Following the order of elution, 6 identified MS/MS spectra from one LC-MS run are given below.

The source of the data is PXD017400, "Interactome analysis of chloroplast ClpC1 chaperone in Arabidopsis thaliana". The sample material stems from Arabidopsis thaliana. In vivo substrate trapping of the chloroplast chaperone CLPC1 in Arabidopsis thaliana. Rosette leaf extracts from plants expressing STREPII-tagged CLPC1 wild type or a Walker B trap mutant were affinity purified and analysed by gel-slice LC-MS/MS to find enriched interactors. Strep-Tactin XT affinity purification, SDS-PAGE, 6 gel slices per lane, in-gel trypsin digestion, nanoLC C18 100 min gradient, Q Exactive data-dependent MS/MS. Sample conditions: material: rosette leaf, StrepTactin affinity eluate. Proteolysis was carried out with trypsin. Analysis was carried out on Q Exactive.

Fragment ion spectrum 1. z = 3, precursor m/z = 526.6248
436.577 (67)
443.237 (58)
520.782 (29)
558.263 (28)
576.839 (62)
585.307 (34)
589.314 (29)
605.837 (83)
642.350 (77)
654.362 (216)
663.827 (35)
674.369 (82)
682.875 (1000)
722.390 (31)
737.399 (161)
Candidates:
1. NVGPGLNADRAAGIPR - fairly high
Chemical formula: C66H112N24O21; Monoisotopic mass: 1576.8434 Da; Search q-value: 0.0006; Precursor neutral mass: 1576.853 Da
Labelled peaks:
436.577 (67) y_13³⁺
443.237 (58) unassigned
520.782 (29) y_10²⁺
558.263 (28) unassigned
576.839 (62) unassigned
585.307 (34) unassigned
589.314 (29) unassigned
605.837 (83) y_12²⁺
642.350 (77) unassigned
654.362 (216) y_13²⁺
663.827 (35) unassigned
674.369 (82) y_14-NH3²⁺
682.875 (1000) y_14²⁺
722.390 (31) unassigned
737.399 (161) unassigned

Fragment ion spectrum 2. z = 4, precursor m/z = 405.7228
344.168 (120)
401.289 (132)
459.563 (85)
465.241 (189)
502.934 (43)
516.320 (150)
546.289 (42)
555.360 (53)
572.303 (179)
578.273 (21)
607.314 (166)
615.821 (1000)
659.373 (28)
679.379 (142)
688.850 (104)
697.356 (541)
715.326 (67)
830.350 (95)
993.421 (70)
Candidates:
1. LLYSGRNHYDLLR - high
Chemical formula: C73H114N22O20; Monoisotopic mass: 1618.8580 Da; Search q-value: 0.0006; Precursor neutral mass: 1618.862 Da
Labelled peaks:
344.168 (120) unassigned
401.289 (132) y_3
459.563 (85) unassigned
465.241 (189) y_11³⁺
502.934 (43) y_12³⁺
516.320 (150) y_4
546.289 (42) unassigned
555.360 (53) unassigned
572.303 (179) y_9²⁺
578.273 (21) unassigned
607.314 (166) y_10-NH3²⁺
615.821 (1000) y_10²⁺
659.373 (28) unassigned
679.379 (142) y_5
688.850 (104) y_11-NH3²⁺
697.356 (541) y_11²⁺
715.326 (67) unassigned
830.350 (95) unassigned
993.421 (70) unassigned

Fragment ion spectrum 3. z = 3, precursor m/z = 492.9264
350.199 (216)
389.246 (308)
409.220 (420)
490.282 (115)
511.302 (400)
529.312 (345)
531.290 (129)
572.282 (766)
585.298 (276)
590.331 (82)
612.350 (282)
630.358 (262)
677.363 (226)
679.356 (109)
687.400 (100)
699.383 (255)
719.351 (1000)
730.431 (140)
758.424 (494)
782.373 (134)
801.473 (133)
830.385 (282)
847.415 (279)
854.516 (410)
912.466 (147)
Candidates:
1. RGLTTTQFYFSR - fairly high
Chemical formula: C67H101N19O19; Monoisotopic mass: 1475.7521 Da; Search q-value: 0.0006; Precursor neutral mass: 1475.757 Da
Labelled peaks:
350.199 (216) unassigned
389.246 (308) unassigned
409.220 (420) y_3
490.282 (115) unassigned
511.302 (400) b_5-H2O
529.312 (345) b_5
531.290 (129) unassigned
572.282 (766) y_4
585.298 (276) unassigned
590.331 (82) unassigned
612.350 (282) b_6-H2O
630.358 (262) b_6
677.363 (226) unassigned
679.356 (109) unassigned
687.400 (100) unassigned
699.383 (255) unassigned
719.351 (1000) y_5
730.431 (140) unassigned
758.424 (494) b_7
782.373 (134) unassigned
801.473 (133) unassigned
830.385 (282) y_6-NH3
847.415 (279) y_6
854.516 (410) unassigned
912.466 (147) unassigned

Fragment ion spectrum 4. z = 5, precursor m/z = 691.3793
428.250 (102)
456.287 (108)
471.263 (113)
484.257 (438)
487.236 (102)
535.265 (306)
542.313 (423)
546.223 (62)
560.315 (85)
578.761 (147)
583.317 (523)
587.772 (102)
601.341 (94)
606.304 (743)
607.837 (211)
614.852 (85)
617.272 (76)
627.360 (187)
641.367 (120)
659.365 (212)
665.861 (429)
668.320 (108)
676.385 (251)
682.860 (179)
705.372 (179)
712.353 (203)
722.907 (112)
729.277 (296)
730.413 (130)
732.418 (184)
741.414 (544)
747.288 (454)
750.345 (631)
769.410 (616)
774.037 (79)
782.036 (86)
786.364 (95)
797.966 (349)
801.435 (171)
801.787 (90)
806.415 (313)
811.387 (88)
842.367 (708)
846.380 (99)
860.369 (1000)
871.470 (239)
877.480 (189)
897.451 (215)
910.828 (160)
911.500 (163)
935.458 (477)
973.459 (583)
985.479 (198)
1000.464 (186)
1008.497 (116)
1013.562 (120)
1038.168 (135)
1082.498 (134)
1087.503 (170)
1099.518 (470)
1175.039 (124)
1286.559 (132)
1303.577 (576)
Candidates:
1. AKEVITNRDILVELLSKHTGNSVETVANVM(ox)R - fairly high
Chemical formula: C147H254N44O49S; Monoisotopic mass: 3451.8457 Da; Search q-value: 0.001; Precursor neutral mass: 3451.860 Da
Labelled peaks:
428.250 (102) b_4
456.287 (108) unassigned
471.263 (113) y_4-CH4SO
484.257 (438) unassigned
487.236 (102) unassigned
535.265 (306) y_4
542.313 (423) unassigned
546.223 (62) unassigned
560.315 (85) unassigned
578.761 (147) unassigned
583.317 (523) unassigned
587.772 (102) unassigned
601.341 (94) unassigned
606.304 (743) y_5
607.837 (211) unassigned
614.852 (85) unassigned
617.272 (76) unassigned
627.360 (187) b_11²⁺
641.367 (120) y_6-CH4SO
659.365 (212) unassigned
665.861 (429) unassigned
668.320 (108) unassigned
676.385 (251) unassigned
682.860 (179) unassigned
705.372 (179) y_6
712.353 (203) unassigned
722.907 (112) unassigned
729.277 (296) unassigned
730.413 (130) unassigned
732.418 (184) b_13-H2O²⁺
741.414 (544) b_13²⁺
747.288 (454) unassigned
750.345 (631) unassigned
769.410 (616) unassigned
774.037 (79) unassigned
782.036 (86) unassigned
786.364 (95) unassigned
797.966 (349) b_14²⁺
801.435 (171) unassigned
801.787 (90) unassigned
806.415 (313) y_7
811.387 (88) unassigned
842.367 (708) unassigned
846.380 (99) unassigned
860.369 (1000) unassigned
871.470 (239) unassigned
877.480 (189) unassigned
897.451 (215) unassigned
910.828 (160) unassigned
911.500 (163) unassigned
935.458 (477) y_8
973.459 (583) unassigned
985.479 (198) unassigned
1000.464 (186) unassigned
1008.497 (116) unassigned
1013.562 (120) unassigned
1038.168 (135) unassigned
1082.498 (134) unassigned
1087.503 (170) unassigned
1099.518 (470) unassigned
1175.039 (124) unassigned
1286.559 (132) unassigned
1303.577 (576) unassigned

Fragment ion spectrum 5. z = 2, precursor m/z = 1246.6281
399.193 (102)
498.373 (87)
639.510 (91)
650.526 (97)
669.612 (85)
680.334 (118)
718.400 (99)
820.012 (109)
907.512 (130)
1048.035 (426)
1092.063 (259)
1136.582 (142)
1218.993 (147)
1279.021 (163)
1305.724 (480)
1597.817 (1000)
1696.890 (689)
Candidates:
1. YFSPTEAVEYGIIDKVVYNER - fairly high
Chemical formula: C115H170N26O36; Monoisotopic mass: 2491.2271 Da; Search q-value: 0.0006; Precursor neutral mass: 2491.242 Da
Labelled peaks:
399.193 (102) unassigned
498.373 (87) unassigned
639.510 (91) unassigned
650.526 (97) unassigned
669.612 (85) unassigned
680.334 (118) y_5
718.400 (99) unassigned
820.012 (109) unassigned
907.512 (130) unassigned
1048.035 (426) y_18²⁺
1092.063 (259) unassigned
1136.582 (142) unassigned
1218.993 (147) unassigned
1279.021 (163) unassigned
1305.724 (480) y_11
1597.817 (1000) y_13
1696.890 (689) y_14

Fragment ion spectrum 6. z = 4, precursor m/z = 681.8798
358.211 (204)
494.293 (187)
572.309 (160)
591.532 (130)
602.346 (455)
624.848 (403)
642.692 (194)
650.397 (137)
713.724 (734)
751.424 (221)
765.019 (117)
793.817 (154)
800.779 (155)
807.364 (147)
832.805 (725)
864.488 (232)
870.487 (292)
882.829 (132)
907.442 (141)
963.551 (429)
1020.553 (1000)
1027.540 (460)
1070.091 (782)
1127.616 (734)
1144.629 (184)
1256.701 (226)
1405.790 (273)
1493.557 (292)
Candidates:
1. EVPFIVDGKEAGLLKTYEQLSFLK - fairly high
Chemical formula: C128H202N28O37; Monoisotopic mass: 2723.4786 Da; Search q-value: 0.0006; Precursor neutral mass: 2723.490 Da
Labelled peaks:
358.211 (204) internal PFI
494.293 (187) y_4
572.309 (160) internal PFIVD
591.532 (130) unassigned
602.346 (455) unassigned
624.848 (403) y_22⁴⁺
642.692 (194) unassigned
650.397 (137) unassigned
713.724 (734) y_19³⁺
751.424 (221) y_20³⁺
765.019 (117) unassigned
793.817 (154) unassigned
800.779 (155) unassigned
807.364 (147) unassigned
832.805 (725) y_22³⁺
864.488 (232) y_7
870.487 (292) y_15²⁺
882.829 (132) unassigned
907.442 (141) unassigned
963.551 (429) unassigned
1020.553 (1000) y_18²⁺
1027.540 (460) y_8
1070.091 (782) y_19²⁺
1127.616 (734) unassigned
1144.629 (184) unassigned
1256.701 (226) y_10
1405.790 (273) unassigned
1493.557 (292) unassigned